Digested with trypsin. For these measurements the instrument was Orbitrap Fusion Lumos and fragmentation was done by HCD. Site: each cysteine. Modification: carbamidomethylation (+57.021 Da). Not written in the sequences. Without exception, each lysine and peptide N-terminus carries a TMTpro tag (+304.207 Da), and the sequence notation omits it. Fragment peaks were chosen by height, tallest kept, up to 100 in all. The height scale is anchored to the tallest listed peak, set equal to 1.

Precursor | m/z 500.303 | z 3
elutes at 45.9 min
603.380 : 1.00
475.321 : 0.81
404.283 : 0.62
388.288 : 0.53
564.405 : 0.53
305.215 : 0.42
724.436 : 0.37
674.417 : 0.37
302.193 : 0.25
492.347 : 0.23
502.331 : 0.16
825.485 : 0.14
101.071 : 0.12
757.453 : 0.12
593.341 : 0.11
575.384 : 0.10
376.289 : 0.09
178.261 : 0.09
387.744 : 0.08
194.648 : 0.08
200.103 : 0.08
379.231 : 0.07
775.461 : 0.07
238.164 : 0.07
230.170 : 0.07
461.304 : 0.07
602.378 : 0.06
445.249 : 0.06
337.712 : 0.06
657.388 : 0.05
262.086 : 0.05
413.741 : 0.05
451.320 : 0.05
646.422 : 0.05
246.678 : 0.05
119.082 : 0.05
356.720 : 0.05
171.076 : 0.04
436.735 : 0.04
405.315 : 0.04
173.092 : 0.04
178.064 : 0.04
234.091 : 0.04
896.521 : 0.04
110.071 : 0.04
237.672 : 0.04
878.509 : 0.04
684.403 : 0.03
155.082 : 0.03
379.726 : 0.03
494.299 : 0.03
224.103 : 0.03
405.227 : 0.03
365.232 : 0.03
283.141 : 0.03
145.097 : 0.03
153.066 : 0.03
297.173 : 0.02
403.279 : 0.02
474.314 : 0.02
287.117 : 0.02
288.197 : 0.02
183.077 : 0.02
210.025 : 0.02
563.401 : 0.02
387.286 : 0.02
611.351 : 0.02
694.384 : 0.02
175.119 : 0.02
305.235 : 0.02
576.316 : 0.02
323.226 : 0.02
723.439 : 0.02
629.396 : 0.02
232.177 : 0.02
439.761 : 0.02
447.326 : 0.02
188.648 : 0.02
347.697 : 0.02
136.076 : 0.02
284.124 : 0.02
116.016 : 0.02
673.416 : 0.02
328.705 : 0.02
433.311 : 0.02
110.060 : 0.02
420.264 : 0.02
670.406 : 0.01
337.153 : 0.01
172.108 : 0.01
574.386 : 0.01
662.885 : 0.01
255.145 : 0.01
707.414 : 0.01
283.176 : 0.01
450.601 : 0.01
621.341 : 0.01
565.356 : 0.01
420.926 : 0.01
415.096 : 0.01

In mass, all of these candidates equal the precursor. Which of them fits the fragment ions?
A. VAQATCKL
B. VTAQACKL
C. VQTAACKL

Select A (VAQATCKL). b and y ions matched: 10 for A, 5 for B and 5 for C.

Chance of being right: 99%
Fragment ions: 101.071 imm Q | 145.097 internal AT-28 | 155.082 internal AT-18 | 172.108 internal AQ-28 | 173.092 internal AT | 200.103 internal AQ | 234.091 internal TC-28 | 262.086 internal TC | 305.215 intact tag | 376.289 a1 | 404.283 b1 | 439.761 y5-18^2+ | 447.326 a2 | 475.321 b2 | 494.299 parent-18^3+ | 564.405 y2 | 575.384 a3 | 593.341 internal CK | 603.380 b3 | 646.422 a4 | 657.388 b4-17 | 674.417 b4 | 684.403 b7^2+ | 694.384 internal TCK | 707.414 y3-17 | 724.436 y3 | 757.453 b5-18 | 775.461 b5 | 825.485 y4 | 878.509 y5-18 | 896.521 y5